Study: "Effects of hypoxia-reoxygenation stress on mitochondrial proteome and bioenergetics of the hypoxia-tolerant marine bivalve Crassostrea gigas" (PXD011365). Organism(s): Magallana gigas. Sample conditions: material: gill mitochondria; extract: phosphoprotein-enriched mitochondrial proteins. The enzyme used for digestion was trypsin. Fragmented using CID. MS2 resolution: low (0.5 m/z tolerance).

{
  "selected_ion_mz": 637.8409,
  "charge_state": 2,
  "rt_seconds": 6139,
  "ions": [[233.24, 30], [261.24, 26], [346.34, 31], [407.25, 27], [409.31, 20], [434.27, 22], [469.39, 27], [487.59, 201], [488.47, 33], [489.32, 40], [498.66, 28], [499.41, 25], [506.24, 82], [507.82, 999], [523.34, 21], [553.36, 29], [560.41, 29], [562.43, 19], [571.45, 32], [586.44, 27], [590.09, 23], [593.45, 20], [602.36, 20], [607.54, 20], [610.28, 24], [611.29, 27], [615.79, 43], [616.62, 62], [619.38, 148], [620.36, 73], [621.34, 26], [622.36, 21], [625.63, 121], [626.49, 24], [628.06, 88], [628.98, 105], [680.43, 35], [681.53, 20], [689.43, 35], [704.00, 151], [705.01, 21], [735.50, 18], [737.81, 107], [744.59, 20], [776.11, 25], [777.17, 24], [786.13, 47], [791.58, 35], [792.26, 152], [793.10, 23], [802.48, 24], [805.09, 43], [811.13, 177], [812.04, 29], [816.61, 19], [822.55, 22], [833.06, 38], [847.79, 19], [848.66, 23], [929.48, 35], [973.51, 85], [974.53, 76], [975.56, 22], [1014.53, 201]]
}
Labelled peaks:
233.24: a(2)
261.24: b(2)
346.34: y(3)
507.82: y(9)²⁺
560.41: y(5)
586.44: b(5)
628.98: prec-H2O²⁺
689.43: y(6)
802.48: y(7)
929.48: b(8)
1014.53: y(9)
Peptide: FLPDLETIGNR [0.99]
Modifications: none | Molecular formula: C57H91N15O18 | Calculated mass: 1273.6667 Da | Mass error: +0.5 ppm | Explained intensity: 37%